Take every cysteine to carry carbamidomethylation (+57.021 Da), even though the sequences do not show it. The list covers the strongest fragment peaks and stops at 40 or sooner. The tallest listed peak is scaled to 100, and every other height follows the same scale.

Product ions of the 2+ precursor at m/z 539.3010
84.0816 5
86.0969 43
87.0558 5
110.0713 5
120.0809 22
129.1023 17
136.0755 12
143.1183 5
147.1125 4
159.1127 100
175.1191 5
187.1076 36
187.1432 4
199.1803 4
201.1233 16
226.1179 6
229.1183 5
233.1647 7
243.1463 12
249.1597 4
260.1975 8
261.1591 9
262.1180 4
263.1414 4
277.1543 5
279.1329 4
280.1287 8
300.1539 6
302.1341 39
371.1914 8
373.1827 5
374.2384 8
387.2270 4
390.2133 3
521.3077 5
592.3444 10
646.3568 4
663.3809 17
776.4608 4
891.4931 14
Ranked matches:
1) SVDIAAFNKI, probability 0.99
Modifications: none | Formula: C49H80N12O15 | Precursor neutral mass: 1076.587 Da
Peaks accounted for: 84.0816: Imm-K-NH3; 86.0969: Imm-L/I; 87.0558: Imm-N; 120.0809: Imm-F; 159.1127: a2+; 187.1076: b2+; 201.1233: int(DI-CO); 229.1183: int(DI); 243.1463: int(NK); 260.1975: y2+; 262.1180: int(FN); 300.1539: int(DIA); 302.1341: b3+; 371.1914: int(DIAA); 374.2384: y3+; 390.2133: int(FNK); 521.3077: y4+; 592.3444: y5+; 646.3568: y6-NH3+; 663.3809: y6+; 776.4608: y7+; 891.4931: y8+

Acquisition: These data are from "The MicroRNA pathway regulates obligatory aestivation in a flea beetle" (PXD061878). The sample was obtained from Psylliodes chrysocephalus. Sample conditions: material: whole body, adult females (pool of 4). Proteins were subjected to digestion with trypsin. Instrument: Q Exactive; fragmentation: HCD.